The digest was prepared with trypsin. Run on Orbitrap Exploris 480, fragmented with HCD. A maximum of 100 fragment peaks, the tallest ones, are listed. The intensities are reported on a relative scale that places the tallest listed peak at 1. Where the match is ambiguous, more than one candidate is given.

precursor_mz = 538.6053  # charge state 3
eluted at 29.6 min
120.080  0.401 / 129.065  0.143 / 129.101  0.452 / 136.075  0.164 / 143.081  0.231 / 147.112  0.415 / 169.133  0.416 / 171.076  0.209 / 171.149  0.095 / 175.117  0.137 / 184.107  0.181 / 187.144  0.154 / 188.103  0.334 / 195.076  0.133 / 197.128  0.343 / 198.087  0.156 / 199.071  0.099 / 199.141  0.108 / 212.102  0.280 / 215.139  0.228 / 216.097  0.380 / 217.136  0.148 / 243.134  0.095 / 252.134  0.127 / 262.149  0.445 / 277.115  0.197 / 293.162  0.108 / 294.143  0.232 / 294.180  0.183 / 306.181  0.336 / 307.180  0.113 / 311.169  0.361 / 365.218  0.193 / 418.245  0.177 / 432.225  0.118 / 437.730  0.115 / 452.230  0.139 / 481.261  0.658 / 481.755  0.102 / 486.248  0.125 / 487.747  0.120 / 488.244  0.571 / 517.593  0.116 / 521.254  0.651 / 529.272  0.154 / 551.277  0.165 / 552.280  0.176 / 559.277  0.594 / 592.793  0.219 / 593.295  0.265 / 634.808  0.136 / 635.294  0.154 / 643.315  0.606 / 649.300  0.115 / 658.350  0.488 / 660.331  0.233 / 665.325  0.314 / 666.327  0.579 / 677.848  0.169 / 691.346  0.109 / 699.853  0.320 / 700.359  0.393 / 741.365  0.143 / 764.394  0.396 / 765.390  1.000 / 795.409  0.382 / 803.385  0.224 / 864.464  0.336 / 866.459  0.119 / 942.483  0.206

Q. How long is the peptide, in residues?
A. Peptide length = 14 residues.

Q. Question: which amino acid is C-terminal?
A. It is arginine (R).

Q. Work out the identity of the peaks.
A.
ion	m/z
y1 +R	175.117
y2 +S	262.149
y4 +PE	488.244
y5 +A	559.277
y6 +V	658.350
y7 +H	795.409
y8 +F	942.483
y10^2+ +NQ	592.793
y11^2+ +T	643.315
y12^2+ +L	699.853
b2 +NT	216.097
y11-17^2+	634.808
y12-17^2+	691.346
y13-18^2+	741.365
b2-18	198.087
b2-17	199.071
b3-18	311.169
a2	188.103
immonium F	120.080
y10^2+ M+1	593.295
y12^2+ M+1	700.359

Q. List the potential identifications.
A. NTLTNQFHVAPESR (almost certain)

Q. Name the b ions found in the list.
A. b2.

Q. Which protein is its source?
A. Helicase ATP-binding domain-containing protein (drh-3, Q93413), residues 749 to 762.

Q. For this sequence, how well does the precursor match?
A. Theory gives m/z 538.6059; the error is then -1.1 ppm.

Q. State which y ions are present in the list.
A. y1, y2, y4, y5, y6, y7, y8, y10, y11 and y12.